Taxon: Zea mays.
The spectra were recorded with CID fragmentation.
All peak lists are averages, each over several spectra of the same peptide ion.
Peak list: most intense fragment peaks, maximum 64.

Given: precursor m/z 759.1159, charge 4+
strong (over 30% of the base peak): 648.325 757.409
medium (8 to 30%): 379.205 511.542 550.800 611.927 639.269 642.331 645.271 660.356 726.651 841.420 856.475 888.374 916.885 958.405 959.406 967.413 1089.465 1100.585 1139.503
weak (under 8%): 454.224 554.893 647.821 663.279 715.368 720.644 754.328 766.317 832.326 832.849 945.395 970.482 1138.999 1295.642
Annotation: y(6) 660.356, y(7) +P 757.409, y(7)^2+ 379.205, y(8) +V 856.475, y(10) +PF 1100.585, y(10)^2+ 550.800, b(16)^2+ 766.317, b(17)^3+ +M 554.893, b(18)^2+ +L 888.374, b(19)^2+ +G 916.885, b(20)^2+ +T 967.413, b(20)^3+ 645.271, b(22)^2+ +PF 1089.465, b(22)^3+ 726.651, b(23)^2+ +V 1138.999, b(20)-18^2+ 958.405, b(23)^2+ 13C 1139.503
Match: NHGASAGASMAHSHSQMLGTPFVPPSVTTR
Estimated confidence: 90%
Modifications: none
Molecular formula: C128H201N41O41S2